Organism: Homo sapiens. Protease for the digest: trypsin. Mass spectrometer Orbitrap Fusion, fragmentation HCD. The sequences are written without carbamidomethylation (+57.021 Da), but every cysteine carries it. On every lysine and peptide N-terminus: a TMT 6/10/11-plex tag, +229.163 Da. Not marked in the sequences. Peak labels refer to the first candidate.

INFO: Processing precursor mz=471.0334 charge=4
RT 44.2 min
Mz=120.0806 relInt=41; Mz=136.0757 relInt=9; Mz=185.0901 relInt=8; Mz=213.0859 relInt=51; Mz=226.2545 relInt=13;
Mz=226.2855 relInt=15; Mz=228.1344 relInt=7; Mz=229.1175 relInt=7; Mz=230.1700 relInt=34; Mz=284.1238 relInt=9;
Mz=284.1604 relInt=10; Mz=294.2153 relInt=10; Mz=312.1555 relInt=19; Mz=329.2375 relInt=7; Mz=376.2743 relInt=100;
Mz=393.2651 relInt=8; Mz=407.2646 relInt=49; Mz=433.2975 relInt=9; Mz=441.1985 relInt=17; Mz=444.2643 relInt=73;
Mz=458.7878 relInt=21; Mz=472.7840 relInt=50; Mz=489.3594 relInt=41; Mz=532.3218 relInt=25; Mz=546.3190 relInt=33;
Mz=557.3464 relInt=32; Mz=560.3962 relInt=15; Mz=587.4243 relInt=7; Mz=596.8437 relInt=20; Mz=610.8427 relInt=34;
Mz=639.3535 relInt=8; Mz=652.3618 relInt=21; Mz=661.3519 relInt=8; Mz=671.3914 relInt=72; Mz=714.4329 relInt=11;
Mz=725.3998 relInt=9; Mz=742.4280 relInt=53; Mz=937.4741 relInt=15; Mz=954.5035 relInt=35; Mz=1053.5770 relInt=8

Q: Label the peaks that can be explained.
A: {"120.0806": "immonium F", "230.1700": "cleaved tag", "294.2153": "b1²⁺", "376.2743": "y1", "407.2646": "b3²⁺", "472.7840": "b4²⁺", "489.3594": "y2", "546.3190": "b5²⁺", "560.3962": "y3", "587.4243": "b1", "610.8427": "b6²⁺", "652.3618": "b7-H2O²⁺"}

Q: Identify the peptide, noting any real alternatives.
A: KPEMFETAIK
Match confidence: firm, 99%